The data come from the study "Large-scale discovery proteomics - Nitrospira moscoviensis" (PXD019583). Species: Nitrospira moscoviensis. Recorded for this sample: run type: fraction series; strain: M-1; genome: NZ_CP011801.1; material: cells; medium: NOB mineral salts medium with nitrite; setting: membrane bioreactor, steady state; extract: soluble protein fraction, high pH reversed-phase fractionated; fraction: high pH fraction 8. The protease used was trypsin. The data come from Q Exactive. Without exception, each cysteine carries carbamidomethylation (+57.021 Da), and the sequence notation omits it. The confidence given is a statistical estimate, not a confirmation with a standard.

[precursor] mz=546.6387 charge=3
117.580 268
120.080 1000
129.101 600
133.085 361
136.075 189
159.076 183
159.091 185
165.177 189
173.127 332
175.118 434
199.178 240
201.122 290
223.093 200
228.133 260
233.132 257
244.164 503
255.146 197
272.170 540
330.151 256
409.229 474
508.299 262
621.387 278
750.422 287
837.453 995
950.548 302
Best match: VTM[Oxidation]LAGVISELVHPR
Conf.: 0.99
Alternatives: none in contention
Elemental formula: C72H124N20O21S
Precursor mass error: -1.7 ppm
Matched intensity: 48%
Backbone bonds with an ion: 7 of 14
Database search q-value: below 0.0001
Protein: Glycine--tRNA ligase beta subunit (glyS, A0A0K2GG37)
Protein positions: 399-413
Measured neutral mass: 1636.894 Da
Residues the ladder does not order: V1-T2, M3-I8, E10-L11
Ions assigned:
117.580 268 n/a
120.080 1000 n/a
129.101 600 n/a
133.085 361 n/a
136.075 189 n/a
159.076 183 n/a
159.091 185 n/a
165.177 189 n/a
173.127 332 a_2
175.118 434 y_1
199.178 240 n/a
201.122 290 b_2
223.093 200 n/a
228.133 260 internal-AGV
233.132 257 n/a
244.164 503 n/a
255.146 197 y_2-17
272.170 540 y_2
330.151 256 b_3-18
409.229 474 y_3
508.299 262 y_4
621.387 278 n/a
750.422 287 y_6
837.453 995 y_7
950.548 302 n/a